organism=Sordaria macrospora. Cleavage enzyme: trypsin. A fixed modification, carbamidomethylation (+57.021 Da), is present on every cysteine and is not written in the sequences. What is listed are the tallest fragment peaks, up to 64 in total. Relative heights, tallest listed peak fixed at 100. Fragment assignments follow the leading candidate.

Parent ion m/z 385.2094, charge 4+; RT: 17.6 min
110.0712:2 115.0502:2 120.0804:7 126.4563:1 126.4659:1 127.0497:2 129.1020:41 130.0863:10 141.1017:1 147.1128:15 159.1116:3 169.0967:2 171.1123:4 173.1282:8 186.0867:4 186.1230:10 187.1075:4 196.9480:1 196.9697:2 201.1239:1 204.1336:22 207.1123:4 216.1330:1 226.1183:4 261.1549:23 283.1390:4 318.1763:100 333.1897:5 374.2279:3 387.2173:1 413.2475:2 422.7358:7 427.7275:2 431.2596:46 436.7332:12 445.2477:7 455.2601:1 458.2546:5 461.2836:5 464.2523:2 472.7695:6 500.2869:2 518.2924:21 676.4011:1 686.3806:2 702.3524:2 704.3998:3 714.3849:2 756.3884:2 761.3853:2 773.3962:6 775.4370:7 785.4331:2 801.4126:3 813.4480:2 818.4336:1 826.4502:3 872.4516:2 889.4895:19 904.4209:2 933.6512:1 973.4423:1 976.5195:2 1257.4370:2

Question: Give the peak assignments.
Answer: 115.05 internal GG; 120.08 imm F; 129.10 y1-H2O+; 130.09 y1-NH3+; 147.11 y1+; 169.10 b2-NH3+; 171.11 internal VA; 173.13 internal SL-CO; 186.09 internal AN; 186.12 b2+; 187.11 y2-NH3+; 201.12 internal SL; 204.13 y2+; 216.13 y5++; 261.15 y3+; 318.18 y4+; 333.19 b3+; 431.26 y5+; 436.73 b9-NH3++; 445.25 b9++; 461.28 b4+; 500.29 y6-H2O+; 518.29 y6+; 704.40 b7+; 775.44 b8+; 872.45 b9-NH3+; 889.49 b9+

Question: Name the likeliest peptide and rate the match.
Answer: KGFKGSVANMSLGGGK - secure, 99%